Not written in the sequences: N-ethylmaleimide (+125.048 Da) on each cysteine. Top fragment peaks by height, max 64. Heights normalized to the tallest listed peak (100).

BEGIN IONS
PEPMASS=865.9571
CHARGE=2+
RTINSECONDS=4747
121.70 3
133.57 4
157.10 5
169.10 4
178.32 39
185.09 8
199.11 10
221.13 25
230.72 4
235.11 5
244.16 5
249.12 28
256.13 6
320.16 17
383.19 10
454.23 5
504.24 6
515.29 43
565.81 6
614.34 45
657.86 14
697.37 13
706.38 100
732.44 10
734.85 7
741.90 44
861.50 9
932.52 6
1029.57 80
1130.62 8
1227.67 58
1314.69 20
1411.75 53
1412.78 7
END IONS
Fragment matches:
732.44 y6
932.52 y8 +AE
1029.57 y9 +P
515.29 y9++
1130.62 y10 +T
565.81 y10++
1227.67 y11 +P
614.34 y11++
1314.69 y12 +S
657.86 y12++
1411.75 y13 +P
706.38 y13++
741.90 y14++ +A
249.12 b2 +TF
320.16 b3 +A
504.24 b5 +PS
697.37 y13-H2O++
221.13 a2
157.10 int PS-CO
169.10 int AP
185.09 int PS
199.11 int PT
256.13 int APS
383.19 int PSPT
Putative peptide: TFAPSPTPAESFPLLR
Confidence in the match: 0.99
Close rivals: none
Chemical formula: C81H123N19O23
Monoisotopic mass: 1729.9039 Da
Bond coverage: 8 of 15
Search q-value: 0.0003
Residues the ladder does not order: T1-F2, A9-E10, S11-R16

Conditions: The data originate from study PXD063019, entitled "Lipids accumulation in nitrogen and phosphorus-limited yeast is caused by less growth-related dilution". The study covers Yarrowia lipolytica and Rhodotorula toruloides. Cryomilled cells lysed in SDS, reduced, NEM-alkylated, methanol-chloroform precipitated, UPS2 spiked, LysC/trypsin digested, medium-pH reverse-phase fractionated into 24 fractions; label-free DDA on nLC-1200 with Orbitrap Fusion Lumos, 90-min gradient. Experimental condition: strain: IFO0880; material: cells; method: label-free data-dependent acquisition, Orbitrap Fusion Lumos. Protease used: trypsin. How were the ions fragmented? By HCD.